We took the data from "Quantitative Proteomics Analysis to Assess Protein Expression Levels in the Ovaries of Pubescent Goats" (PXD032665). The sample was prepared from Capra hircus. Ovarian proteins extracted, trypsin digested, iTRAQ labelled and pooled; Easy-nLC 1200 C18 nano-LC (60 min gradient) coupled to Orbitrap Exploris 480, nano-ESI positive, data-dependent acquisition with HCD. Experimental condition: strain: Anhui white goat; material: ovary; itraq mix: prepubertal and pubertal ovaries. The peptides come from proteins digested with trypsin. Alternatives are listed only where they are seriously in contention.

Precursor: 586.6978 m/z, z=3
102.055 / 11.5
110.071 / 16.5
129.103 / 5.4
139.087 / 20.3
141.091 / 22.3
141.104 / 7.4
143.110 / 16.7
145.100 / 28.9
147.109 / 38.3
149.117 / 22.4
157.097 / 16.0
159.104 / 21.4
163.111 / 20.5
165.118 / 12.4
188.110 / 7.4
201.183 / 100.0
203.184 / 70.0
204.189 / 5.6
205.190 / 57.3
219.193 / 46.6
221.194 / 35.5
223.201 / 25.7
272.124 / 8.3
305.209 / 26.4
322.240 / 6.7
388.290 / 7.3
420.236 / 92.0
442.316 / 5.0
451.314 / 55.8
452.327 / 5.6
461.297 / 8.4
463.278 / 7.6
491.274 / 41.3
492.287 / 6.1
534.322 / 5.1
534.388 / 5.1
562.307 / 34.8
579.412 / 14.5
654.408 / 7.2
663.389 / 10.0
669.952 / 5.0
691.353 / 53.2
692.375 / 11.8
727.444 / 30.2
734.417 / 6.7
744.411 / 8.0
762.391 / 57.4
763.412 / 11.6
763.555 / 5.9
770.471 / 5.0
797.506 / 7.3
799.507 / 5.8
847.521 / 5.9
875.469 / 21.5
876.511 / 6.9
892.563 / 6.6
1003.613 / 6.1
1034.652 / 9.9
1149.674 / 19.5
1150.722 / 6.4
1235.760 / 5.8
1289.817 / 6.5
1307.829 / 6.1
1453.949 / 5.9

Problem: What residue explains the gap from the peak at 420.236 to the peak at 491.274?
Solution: The separation is 71.038, consistent with alanine (A) at residue mass 71.037.

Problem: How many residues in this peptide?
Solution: The peptide is 8 residues long.

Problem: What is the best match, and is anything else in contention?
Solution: [iTRAQ8plex]-DAAEAIK[iTRAQ8plex]K[iTRAQ8plex] 0.99

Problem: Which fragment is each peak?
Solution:
  451.314 y1
  442.316 y2^2
  420.236 b1
  491.274 b2
  562.307 b3
  691.353 b4
  762.391 b5
  875.469 b6
  463.278 a2
  534.322 a3
  272.124 internal AAE
  102.055 E immonium
  305.209 intact tag

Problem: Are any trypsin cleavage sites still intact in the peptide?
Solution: 1, namely after K7.

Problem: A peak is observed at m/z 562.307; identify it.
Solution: Peak at m/z 562.307, assigned b3: the first 3 residues (DAA), charge 1+.

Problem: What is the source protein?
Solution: Isocitrate dehydrogenase [NADP] (IDH1, A0A452F4R6), residues 59 to 66; it is shared, with other genes numbering 1.